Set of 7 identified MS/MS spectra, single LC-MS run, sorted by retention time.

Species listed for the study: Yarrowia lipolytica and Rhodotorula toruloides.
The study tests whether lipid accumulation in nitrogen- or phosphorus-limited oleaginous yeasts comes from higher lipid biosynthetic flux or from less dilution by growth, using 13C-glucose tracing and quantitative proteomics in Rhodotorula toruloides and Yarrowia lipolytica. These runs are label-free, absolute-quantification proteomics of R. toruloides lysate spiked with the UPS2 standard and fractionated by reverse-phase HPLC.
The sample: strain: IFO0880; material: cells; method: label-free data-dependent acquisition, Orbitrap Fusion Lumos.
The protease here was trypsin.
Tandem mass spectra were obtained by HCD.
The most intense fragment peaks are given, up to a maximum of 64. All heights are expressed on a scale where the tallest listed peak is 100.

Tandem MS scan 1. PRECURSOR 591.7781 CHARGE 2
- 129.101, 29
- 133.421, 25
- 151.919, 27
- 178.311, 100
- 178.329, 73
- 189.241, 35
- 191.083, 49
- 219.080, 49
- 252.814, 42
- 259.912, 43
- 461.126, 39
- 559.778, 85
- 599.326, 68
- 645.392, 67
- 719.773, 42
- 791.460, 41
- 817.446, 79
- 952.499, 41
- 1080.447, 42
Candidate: M[Oxidation]AM[Oxidation]GDALAATAK
Assignment confidence: strong
Backbone bonds with an ion: 3 of 11
Fragment annotation:
- 129.101, 29 = y1-H2O
- 133.421, 25 = unknown
- 151.919, 27 = unknown
- 178.311, 100 = unknown
- 178.329, 73 = unknown
- 189.241, 35 = unknown
- 191.083, 49 = a2
- 219.080, 49 = b2
- 252.814, 42 = unknown
- 259.912, 43 = unknown
- 461.126, 39 = unknown
- 559.778, 85 = parent-CH4SO(2+)
- 599.326, 68 = unknown
- 645.392, 67 = y7
- 719.773, 42 = unknown
- 791.460, 41 = unknown
- 817.446, 79 = y9
- 952.499, 41 = unknown
- 1080.447, 42 = unknown

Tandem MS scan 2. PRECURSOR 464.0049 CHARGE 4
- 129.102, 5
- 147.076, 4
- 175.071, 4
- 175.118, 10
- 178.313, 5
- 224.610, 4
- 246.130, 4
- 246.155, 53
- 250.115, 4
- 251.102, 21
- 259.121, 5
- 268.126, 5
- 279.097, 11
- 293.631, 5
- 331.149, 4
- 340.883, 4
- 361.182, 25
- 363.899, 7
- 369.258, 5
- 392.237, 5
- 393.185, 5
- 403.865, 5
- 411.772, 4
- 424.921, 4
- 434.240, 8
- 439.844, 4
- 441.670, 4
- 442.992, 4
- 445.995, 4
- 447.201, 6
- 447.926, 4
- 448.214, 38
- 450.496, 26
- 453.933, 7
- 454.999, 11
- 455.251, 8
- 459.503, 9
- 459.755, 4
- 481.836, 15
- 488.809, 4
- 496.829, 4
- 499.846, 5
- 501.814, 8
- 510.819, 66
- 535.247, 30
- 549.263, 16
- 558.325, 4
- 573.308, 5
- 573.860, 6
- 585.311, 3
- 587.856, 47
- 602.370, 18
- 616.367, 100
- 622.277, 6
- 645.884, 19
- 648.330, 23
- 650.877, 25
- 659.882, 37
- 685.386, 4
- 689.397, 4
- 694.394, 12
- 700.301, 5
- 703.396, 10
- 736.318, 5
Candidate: VLRPTVRPTPGGSSSDAR
Assignment confidence: very strong
Backbone bonds with an ion: 12 of 17
Fragment annotation:
- 129.102, 5 = unknown
- 147.076, 4 = int(SS-CO)
- 175.071, 4 = int(SS)
- 175.118, 10 = y1
- 178.313, 5 = unknown
- 224.610, 4 = y4(2+)
- 246.130, 4 = unknown
- 246.155, 53 = y2
- 250.115, 4 = unknown
- 251.102, 21 = unknown
- 259.121, 5 = y5-H2O(2+)
- 268.126, 5 = y5(2+)
- 279.097, 11 = unknown
- 293.631, 5 = unknown
- 331.149, 4 = y7-H2O(2+)
- 340.883, 4 = b9(3+)
- 361.182, 25 = y3
- 363.899, 7 = unknown
- 369.258, 5 = b3
- 392.237, 5 = b11(3+)
- 393.185, 5 = unknown
- 403.865, 5 = unknown
- 411.772, 4 = b7(2+)
- 424.921, 4 = unknown
- 434.240, 8 = unknown
- 439.844, 4 = unknown
- 441.670, 4 = unknown
- 442.992, 4 = unknown
- 445.995, 4 = unknown
- 447.201, 6 = unknown
- 447.926, 4 = unknown
- 448.214, 38 = y4
- 450.496, 26 = unknown
- 453.933, 7 = unknown
- 454.999, 11 = unknown
- 455.251, 8 = unknown
- 459.503, 9 = parent-H2O(4+)
- 459.755, 4 = parent-NH3(4+)
- 481.836, 15 = unknown
- 488.809, 4 = unknown
- 496.829, 4 = unknown
- 499.846, 5 = unknown
- 501.814, 8 = b9-H2O(2+)
- 510.819, 66 = b9(2+)
- 535.247, 30 = y5
- 549.263, 16 = unknown
- 558.325, 4 = unknown
- 573.308, 5 = unknown
- 573.860, 6 = unknown
- 585.311, 3 = y17(3+)
- 587.856, 47 = b11(2+)
- 602.370, 18 = unknown
- 616.367, 100 = b12(2+)
- 622.277, 6 = y6
- 645.884, 19 = unknown
- 648.330, 23 = unknown
- 650.877, 25 = b13-H2O(2+)
- 659.882, 37 = b13(2+)
- 685.386, 4 = unknown
- 689.397, 4 = unknown
- 694.394, 12 = b14-H2O(2+)
- 700.301, 5 = unknown
- 703.396, 10 = b14(2+)
- 736.318, 5 = y8

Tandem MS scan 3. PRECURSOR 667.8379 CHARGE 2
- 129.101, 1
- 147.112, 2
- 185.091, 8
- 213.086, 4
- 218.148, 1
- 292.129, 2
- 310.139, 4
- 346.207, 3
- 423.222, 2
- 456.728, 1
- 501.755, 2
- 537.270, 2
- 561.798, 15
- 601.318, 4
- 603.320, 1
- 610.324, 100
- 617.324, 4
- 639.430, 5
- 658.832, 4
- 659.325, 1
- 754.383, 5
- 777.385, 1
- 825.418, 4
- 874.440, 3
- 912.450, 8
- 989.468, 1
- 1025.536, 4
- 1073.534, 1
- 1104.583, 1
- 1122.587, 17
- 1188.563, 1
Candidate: DPPLSAHGVDQAK
Assignment confidence: very strong
Backbone bonds with an ion: 11 of 12
Fragment annotation:
- 129.101, 1 = y1-H2O
- 147.112, 2 = y1
- 185.091, 8 = a2
- 213.086, 4 = b2
- 218.148, 1 = y2
- 292.129, 2 = b3-H2O
- 310.139, 4 = b3
- 346.207, 3 = y3
- 423.222, 2 = b4
- 456.728, 1 = y9(2+)
- 501.755, 2 = unknown
- 537.270, 2 = unknown
- 561.798, 15 = y11(2+)
- 601.318, 4 = y12-H2O(2+)
- 603.320, 1 = int(PPLSAH)
- 610.324, 100 = y12(2+)
- 617.324, 4 = y6
- 639.430, 5 = unknown
- 658.832, 4 = parent-H2O(2+)
- 659.325, 1 = parent-NH3(2+)
- 754.383, 5 = y7
- 777.385, 1 = unknown
- 825.418, 4 = y8
- 874.440, 3 = b9
- 912.450, 8 = y9
- 989.468, 1 = b10
- 1025.536, 4 = y10
- 1073.534, 1 = unknown
- 1104.583, 1 = y11-H2O
- 1122.587, 17 = y11
- 1188.563, 1 = b12

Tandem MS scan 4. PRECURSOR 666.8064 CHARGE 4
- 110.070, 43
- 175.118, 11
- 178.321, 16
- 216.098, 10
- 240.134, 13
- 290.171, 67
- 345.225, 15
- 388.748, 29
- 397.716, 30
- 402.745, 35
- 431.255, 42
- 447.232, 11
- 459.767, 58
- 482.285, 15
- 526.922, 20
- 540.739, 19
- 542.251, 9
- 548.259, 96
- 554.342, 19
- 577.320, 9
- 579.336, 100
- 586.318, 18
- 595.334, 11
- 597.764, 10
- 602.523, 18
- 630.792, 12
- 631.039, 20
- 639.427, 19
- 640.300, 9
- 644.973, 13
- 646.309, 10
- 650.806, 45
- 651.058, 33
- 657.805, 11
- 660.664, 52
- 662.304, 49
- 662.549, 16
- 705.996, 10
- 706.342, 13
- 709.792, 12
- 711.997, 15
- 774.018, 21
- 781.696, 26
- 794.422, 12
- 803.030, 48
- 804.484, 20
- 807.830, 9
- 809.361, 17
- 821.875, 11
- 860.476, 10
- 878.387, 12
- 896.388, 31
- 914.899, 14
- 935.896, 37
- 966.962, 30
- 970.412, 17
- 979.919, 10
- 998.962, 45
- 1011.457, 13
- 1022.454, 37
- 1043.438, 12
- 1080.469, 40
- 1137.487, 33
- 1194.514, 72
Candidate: GSLSDAHPAADM[Oxidation]RDDSLDSQPHVAR
Assignment confidence: very strong
Backbone bonds with an ion: 12 of 24
Fragment annotation:
- 110.070, 43 = H immonium
- 175.118, 11 = y1
- 178.321, 16 = unknown
- 216.098, 10 = int(SQ)
- 240.134, 13 = b3-H2O
- 290.171, 67 = y5(2+)
- 345.225, 15 = y3
- 388.748, 29 = unknown
- 397.716, 30 = y7(2+)
- 402.745, 35 = unknown
- 431.255, 42 = unknown
- 447.232, 11 = unknown
- 459.767, 58 = unknown
- 482.285, 15 = y4
- 526.922, 20 = unknown
- 540.739, 19 = unknown
- 542.251, 9 = unknown
- 548.259, 96 = y14(3+)
- 554.342, 19 = unknown
- 577.320, 9 = unknown
- 579.336, 100 = y5
- 586.318, 18 = unknown
- 595.334, 11 = unknown
- 597.764, 10 = unknown
- 602.523, 18 = y22(4+)
- 630.792, 12 = y23(4+)
- 631.039, 20 = y23(4+) iso1
- 639.427, 19 = unknown
- 640.300, 9 = unknown
- 644.973, 13 = unknown
- 646.309, 10 = unknown
- 650.806, 45 = parent-CH4SO(4+)
- 651.058, 33 = parent-CH4SO(4+) iso1
- 657.805, 11 = unknown
- 660.664, 52 = unknown
- 662.304, 49 = parent-H2O(4+)
- 662.549, 16 = parent-NH3(4+)
- 705.996, 10 = unknown
- 706.342, 13 = unknown
- 709.792, 12 = unknown
- 711.997, 15 = y19(3+)
- 774.018, 21 = y21(3+)
- 781.696, 26 = unknown
- 794.422, 12 = y7
- 803.030, 48 = y22(3+)
- 804.484, 20 = unknown
- 807.830, 9 = unknown
- 809.361, 17 = unknown
- 821.875, 11 = y14(2+)
- 860.476, 10 = unknown
- 878.387, 12 = b17(2+)
- 896.388, 31 = unknown
- 914.899, 14 = unknown
- 935.896, 37 = b18(2+)
- 966.962, 30 = y18-CH4SO(2+)
- 970.412, 17 = b19-H2O(2+)
- 979.919, 10 = unknown
- 998.962, 45 = y18(2+)
- 1011.457, 13 = unknown
- 1022.454, 37 = b11
- 1043.438, 12 = b20(2+)
- 1080.469, 40 = unknown
- 1137.487, 33 = unknown
- 1194.514, 72 = unknown

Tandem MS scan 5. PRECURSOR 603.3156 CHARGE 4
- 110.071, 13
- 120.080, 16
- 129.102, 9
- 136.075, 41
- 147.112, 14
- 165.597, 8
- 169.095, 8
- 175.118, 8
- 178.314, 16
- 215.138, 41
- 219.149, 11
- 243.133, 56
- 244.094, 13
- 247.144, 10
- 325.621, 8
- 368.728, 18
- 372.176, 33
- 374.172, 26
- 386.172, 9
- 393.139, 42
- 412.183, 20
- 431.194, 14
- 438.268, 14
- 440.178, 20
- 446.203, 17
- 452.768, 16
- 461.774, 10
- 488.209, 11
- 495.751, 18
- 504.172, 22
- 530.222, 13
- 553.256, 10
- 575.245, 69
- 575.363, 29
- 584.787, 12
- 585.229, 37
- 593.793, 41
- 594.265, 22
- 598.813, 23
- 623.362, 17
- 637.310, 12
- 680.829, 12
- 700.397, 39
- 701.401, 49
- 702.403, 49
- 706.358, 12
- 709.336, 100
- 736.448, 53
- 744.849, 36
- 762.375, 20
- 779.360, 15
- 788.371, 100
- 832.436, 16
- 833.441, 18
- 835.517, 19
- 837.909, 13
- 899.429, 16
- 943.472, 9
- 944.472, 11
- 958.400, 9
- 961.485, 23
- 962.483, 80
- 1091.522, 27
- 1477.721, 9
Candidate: QARPIGLVSAGSSSSLHGDETGRK
Assignment confidence: strong
Backbone bonds with an ion: 11 of 23
Fragment annotation:
- 110.071, 13 = H immonium
- 120.080, 16 = unknown
- 129.102, 9 = y1-H2O
- 136.075, 41 = unknown
- 147.112, 14 = y1
- 165.597, 8 = unknown
- 169.095, 8 = unknown
- 175.118, 8 = unknown
- 178.314, 16 = unknown
- 215.138, 41 = unknown
- 219.149, 11 = unknown
- 243.133, 56 = unknown
- 244.094, 13 = unknown
- 247.144, 10 = unknown
- 325.621, 8 = unknown
- 368.728, 18 = b7(2+)
- 372.176, 33 = unknown
- 374.172, 26 = unknown
- 386.172, 9 = unknown
- 393.139, 42 = unknown
- 412.183, 20 = unknown
- 431.194, 14 = unknown
- 438.268, 14 = unknown
- 440.178, 20 = unknown
- 446.203, 17 = unknown
- 452.768, 16 = b9-H2O(2+)
- 461.774, 10 = b9(2+)
- 488.209, 11 = unknown
- 495.751, 18 = unknown
- 504.172, 22 = unknown
- 530.222, 13 = unknown
- 553.256, 10 = unknown
- 575.245, 69 = unknown
- 575.363, 29 = unknown
- 584.787, 12 = y11-H2O(2+)
- 585.229, 37 = unknown
- 593.793, 41 = y11(2+)
- 594.265, 22 = unknown
- 598.813, 23 = parent-H2O(4+)
- 623.362, 17 = b6
- 637.310, 12 = y12(2+)
- 680.829, 12 = y13(2+)
- 700.397, 39 = unknown
- 701.401, 49 = unknown
- 702.403, 49 = unknown
- 706.358, 12 = unknown
- 709.336, 100 = y14(2+)
- 736.448, 53 = b7
- 744.849, 36 = y15(2+)
- 762.375, 20 = y7
- 779.360, 15 = y16-H2O(2+)
- 788.371, 100 = y16(2+)
- 832.436, 16 = unknown
- 833.441, 18 = unknown
- 835.517, 19 = b8
- 837.909, 13 = y17(2+)
- 899.429, 16 = y8
- 943.472, 9 = unknown
- 944.472, 11 = unknown
- 958.400, 9 = unknown
- 961.485, 23 = unknown
- 962.483, 80 = unknown
- 1091.522, 27 = unknown
- 1477.721, 9 = unknown

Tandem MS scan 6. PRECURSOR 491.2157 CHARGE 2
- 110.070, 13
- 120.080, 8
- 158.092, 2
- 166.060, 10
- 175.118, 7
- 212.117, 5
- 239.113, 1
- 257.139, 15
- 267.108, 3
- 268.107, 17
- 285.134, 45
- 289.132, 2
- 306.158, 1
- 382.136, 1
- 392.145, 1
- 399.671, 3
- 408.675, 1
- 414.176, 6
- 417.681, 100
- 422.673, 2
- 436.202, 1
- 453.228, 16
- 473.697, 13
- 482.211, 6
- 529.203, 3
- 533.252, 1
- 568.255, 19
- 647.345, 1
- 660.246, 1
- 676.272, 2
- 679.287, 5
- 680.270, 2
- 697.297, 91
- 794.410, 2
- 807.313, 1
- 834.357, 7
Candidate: FHEDFMR
Assignment confidence: very strong
Backbone bonds with an ion: 6 of 6
Fragment annotation:
- 110.070, 13 = H immonium
- 120.080, 8 = F immonium
- 158.092, 2 = y1-NH3
- 166.060, 10 = unknown
- 175.118, 7 = y1
- 212.117, 5 = unknown
- 239.113, 1 = int(HE-CO)
- 257.139, 15 = a2
- 267.108, 3 = int(HE)
- 268.107, 17 = unknown
- 285.134, 45 = b2
- 289.132, 2 = y2-NH3
- 306.158, 1 = y2
- 382.136, 1 = int(HED)
- 392.145, 1 = int(EDF)
- 399.671, 3 = unknown
- 408.675, 1 = y6-H2O(2+)
- 414.176, 6 = b3
- 417.681, 100 = y6(2+)
- 422.673, 2 = unknown
- 436.202, 1 = y3-NH3
- 453.228, 16 = y3
- 473.697, 13 = unknown
- 482.211, 6 = parent-H2O(2+)
- 529.203, 3 = b4
- 533.252, 1 = unknown
- 568.255, 19 = y4
- 647.345, 1 = unknown
- 660.246, 1 = unknown
- 676.272, 2 = b5
- 679.287, 5 = y5-H2O
- 680.270, 2 = y5-NH3
- 697.297, 91 = y5
- 794.410, 2 = unknown
- 807.313, 1 = b6
- 834.357, 7 = y6

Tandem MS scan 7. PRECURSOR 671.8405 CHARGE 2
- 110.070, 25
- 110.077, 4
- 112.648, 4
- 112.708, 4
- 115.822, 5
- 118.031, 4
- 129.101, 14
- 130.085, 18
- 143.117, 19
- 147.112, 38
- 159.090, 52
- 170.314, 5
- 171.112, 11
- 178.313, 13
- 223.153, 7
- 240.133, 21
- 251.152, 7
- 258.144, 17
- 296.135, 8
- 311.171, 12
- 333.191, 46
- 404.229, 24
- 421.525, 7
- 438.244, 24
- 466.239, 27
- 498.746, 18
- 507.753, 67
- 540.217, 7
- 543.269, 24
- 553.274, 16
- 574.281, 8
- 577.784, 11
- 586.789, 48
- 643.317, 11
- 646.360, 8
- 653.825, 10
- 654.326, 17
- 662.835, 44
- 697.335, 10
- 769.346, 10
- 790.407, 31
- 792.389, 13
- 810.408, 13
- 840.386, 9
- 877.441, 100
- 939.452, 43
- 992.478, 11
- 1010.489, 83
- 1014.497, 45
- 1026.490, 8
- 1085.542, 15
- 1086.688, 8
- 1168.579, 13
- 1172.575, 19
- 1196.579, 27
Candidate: GLSAHSGSIEAWK
Assignment confidence: very strong
Backbone bonds with an ion: 10 of 12
Fragment annotation:
- 110.070, 25 = H immonium
- 110.077, 4 = unknown
- 112.648, 4 = unknown
- 112.708, 4 = unknown
- 115.822, 5 = unknown
- 118.031, 4 = unknown
- 129.101, 14 = y1-H2O
- 130.085, 18 = y1-NH3
- 143.117, 19 = a2
- 147.112, 38 = y1
- 159.090, 52 = W immonium
- 170.314, 5 = unknown
- 171.112, 11 = b2
- 178.313, 13 = unknown
- 223.153, 7 = unknown
- 240.133, 21 = b3-H2O
- 251.152, 7 = unknown
- 258.144, 17 = b3
- 296.135, 8 = int(SAH)
- 311.171, 12 = b4-H2O
- 333.191, 46 = y2
- 404.229, 24 = y3
- 421.525, 7 = unknown
- 438.244, 24 = a5
- 466.239, 27 = b5
- 498.746, 18 = y9-H2O(2+)
- 507.753, 67 = y9(2+)
- 540.217, 7 = unknown
- 543.269, 24 = y10(2+)
- 553.274, 16 = b6
- 574.281, 8 = unknown
- 577.784, 11 = y11-H2O(2+)
- 586.789, 48 = y11(2+)
- 643.317, 11 = unknown
- 646.360, 8 = y5
- 653.825, 10 = unknown
- 654.326, 17 = unknown
- 662.835, 44 = parent-H2O(2+)
- 697.335, 10 = b8
- 769.346, 10 = unknown
- 790.407, 31 = y7
- 792.389, 13 = b9-H2O
- 810.408, 13 = b9
- 840.386, 9 = unknown
- 877.441, 100 = y8
- 939.452, 43 = b10
- 992.478, 11 = b11-H2O
- 1010.489, 83 = b11
- 1014.497, 45 = y9
- 1026.490, 8 = unknown
- 1085.542, 15 = y10
- 1086.688, 8 = unknown
- 1168.579, 13 = a12
- 1172.575, 19 = y11
- 1196.579, 27 = b12